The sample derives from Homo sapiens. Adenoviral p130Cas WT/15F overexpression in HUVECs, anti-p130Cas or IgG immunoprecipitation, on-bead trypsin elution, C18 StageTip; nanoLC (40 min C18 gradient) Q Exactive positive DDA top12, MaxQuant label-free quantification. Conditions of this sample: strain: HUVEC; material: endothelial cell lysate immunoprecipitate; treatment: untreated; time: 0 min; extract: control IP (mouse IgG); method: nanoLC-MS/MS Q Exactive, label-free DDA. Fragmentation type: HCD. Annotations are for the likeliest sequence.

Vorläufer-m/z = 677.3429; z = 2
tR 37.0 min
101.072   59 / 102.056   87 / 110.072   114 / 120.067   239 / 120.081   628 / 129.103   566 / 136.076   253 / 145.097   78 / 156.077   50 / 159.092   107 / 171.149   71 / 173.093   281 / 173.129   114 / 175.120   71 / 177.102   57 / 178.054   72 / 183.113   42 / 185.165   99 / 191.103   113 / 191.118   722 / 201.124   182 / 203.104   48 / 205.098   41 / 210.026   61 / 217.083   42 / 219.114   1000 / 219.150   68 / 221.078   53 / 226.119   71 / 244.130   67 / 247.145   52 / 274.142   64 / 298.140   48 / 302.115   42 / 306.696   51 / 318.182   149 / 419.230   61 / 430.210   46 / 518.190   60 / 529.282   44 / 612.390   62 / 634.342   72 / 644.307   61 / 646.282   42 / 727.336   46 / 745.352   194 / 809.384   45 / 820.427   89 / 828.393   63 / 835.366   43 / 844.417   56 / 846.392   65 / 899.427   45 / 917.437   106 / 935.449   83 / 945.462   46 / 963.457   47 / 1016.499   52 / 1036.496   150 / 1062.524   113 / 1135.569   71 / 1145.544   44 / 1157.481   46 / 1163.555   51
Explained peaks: 120.07 (y1), 191.10 (y2), 634.34 (y6), 820.43 (y7), 935.45 (y8), 1036.50 (y9), 1135.57 (y10), 219.11 (b2), 318.18 (b3), 419.23 (b4), 835.37 (b7), 963.46 (b8), 1062.52 (b9), 102.06 (y1-H2O), 173.09 (y2-H2O), 274.14 (y3-H2O), 917.44 (y8-H2O), 191.12 (a2), 173.13 (VT-CO internal), 183.11 (VT-H2O internal), 201.12 (VT internal), 217.08 (TD internal), 219.15 (FV-CO internal), 244.13 (DK internal), 247.15 (FV internal), 302.12 (DW internal), 430.21 (WDK internal), 518.19 (TDWD internal), 529.28 (WDKV internal), 120.08 (imm. F), 159.09 (imm. W)
Top candidate: AFVTDWDKVTAT
Chance of being right: 99%
Alternative assignments: nothing close
Theoretical neutral mass: 1352.6612 Da | Matched intensity: 64% | Bonds covered: 10 of 11 | Protein's organism: Homo sapiens | Precursor neutral mass: 1352.671 Da